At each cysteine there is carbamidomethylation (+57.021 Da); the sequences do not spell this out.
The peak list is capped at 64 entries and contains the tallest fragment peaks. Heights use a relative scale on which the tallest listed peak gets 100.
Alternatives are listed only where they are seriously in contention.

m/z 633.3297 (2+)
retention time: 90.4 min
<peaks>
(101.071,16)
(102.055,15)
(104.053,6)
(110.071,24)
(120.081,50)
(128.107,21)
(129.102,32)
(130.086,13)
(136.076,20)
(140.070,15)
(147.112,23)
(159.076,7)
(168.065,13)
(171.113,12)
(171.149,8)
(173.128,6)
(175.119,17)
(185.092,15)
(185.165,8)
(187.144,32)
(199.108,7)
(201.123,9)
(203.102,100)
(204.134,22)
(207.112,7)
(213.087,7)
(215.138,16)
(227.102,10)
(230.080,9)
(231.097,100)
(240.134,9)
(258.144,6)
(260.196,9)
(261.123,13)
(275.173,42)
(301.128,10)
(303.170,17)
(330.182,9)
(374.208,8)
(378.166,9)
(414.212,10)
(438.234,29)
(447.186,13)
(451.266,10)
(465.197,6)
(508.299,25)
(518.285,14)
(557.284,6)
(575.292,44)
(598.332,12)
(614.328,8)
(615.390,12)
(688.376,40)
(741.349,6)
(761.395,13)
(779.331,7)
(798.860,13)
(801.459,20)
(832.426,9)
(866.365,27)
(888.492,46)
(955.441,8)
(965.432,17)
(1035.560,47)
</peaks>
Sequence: TEFSIIHYAGK, 99%
Elemental formula: C59H88N14O17 | Theoretical neutral mass: 1264.6452 Da | Precursor error: -0.3 ppm | Share of listed intensity explained: 63% | Bonds covered: 9 of 10 | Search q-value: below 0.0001 | Taxon: Mus musculus | Precursor neutral mass: 1264.645 Da
Ion assignments: 147.112 = y1 +K | 204.134 = y2 +G | 275.173 = y3 +A | 438.234 = y4 +Y | 575.292 = y5 +H | 688.376 = y6 +I | 801.459 = y7 +I | 888.492 = y8 +S | 1035.560 = y9 +F | 518.285 = y9 2+ | 231.097 = b2 +TE | 378.166 = b3 +F | 465.197 = b4 +S | 129.102 = y1-H2O | 130.086 = y1-NH3 | 258.144 = y3-NH3 | 213.087 = b2-H2O | 447.186 = b4-H2O | 203.102 = a2 | 173.128 = internal-SI-CO | 201.123 = internal-SI | 301.128 = internal-HY | 414.212 = internal-IHY | 451.266 = internal-SIIH | 102.055 = imm E | 110.071 = imm H | 120.081 = imm F | 136.076 = imm Y

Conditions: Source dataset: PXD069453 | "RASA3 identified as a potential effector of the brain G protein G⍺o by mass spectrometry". Sample organism: Mus musculus. Recorded for this sample: material: whole brain lysate immunoprecipitate; treatment: anti-Gαo IP, GTPγS; dose: 100 µM nucleotide; extract: gel plug in-gel tryptic digest. Digestion was done with trypsin. Fragment spectra were generated by HCD and measured on Q Exactive Plus.